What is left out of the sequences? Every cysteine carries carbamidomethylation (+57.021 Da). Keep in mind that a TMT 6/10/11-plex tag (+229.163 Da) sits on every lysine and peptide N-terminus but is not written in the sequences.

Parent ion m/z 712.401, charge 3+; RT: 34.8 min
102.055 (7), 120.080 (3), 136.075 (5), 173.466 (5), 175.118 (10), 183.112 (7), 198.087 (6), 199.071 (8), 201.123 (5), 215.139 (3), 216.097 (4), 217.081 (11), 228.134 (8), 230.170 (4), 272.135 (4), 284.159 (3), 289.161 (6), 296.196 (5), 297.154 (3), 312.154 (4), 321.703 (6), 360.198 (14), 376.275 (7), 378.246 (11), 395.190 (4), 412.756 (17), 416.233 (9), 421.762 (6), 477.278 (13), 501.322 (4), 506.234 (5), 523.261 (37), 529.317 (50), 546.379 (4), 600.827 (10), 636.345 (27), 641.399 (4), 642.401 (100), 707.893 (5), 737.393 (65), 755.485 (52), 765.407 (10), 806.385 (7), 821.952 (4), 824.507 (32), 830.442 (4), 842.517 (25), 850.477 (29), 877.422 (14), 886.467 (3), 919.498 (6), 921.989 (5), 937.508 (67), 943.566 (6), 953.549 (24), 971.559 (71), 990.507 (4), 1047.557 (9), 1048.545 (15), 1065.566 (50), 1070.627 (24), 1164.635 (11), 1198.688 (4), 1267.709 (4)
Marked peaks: 175.118: y1+ +R, 289.161: y2+ +N, 360.198: y3+ +A, 523.261: y4+ +Y, 636.345: y5+ +L, 737.393: y6+ +T, 850.477: y7+ +L, 937.508: y8+ +S, 1065.566: y9+ +Q, 1164.635: y10+ +V, 416.233: b2+ +DA, 529.317: b3+ +I, 642.401: b4+ +L, 755.485: b5+ +L, 842.517: b6+ +S, 971.559: b7+ +E, 1070.627: b8+ +V, 1198.688: b9+ +Q, 272.135: y2-NH3+, 506.234: y4-NH3+, 919.498: y8-H2O+, 1047.557: y9-H2O+, 1048.545: y9-NH3+, 824.507: b6-H2O+, 953.549: b7-H2O+, 1267.709: b10-H2O+, 501.322: a3+, 943.566: a7+, 183.112: internal-LS-H2O, 198.087: internal-QS-H2O, 199.071: internal-SE-H2O, 201.123: internal-LS, 215.139: internal-LT, 216.097: internal-QS, 217.081: internal-SE, 228.134: internal-VQ, 102.055: immonium E, 136.075: immonium Y, 230.170: whole tag
Potential peptides:
1) DAILLSEVQSLTLYANR (very strong)
Modified residues: only the fixed ones | Calculated monoisotopic mass: 2134.1837 Da | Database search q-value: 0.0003 | Protein match: Store-operated calcium entry-associated regulatory factor (CTHT_0025700, G0S618) | Organism: Chaetomium thermophilum | Measured neutral mass: 2134.181 Da | Order not fixed by the main ion series: D1-A2

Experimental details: Species: Thermochaetoides thermophila. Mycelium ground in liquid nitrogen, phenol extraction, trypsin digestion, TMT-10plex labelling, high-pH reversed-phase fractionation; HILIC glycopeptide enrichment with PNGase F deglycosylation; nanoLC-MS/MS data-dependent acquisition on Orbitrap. The sample: strain: CGMCC 3.17990; material: mycelium; medium: CCM medium; time: 3 days growth; temperature: 30, 50 and 55 °C mixed in one TMT set; fraction: 12. Proteolytic enzyme: trypsin. Instrument and fragmentation method: Q Exactive Plus, HCD.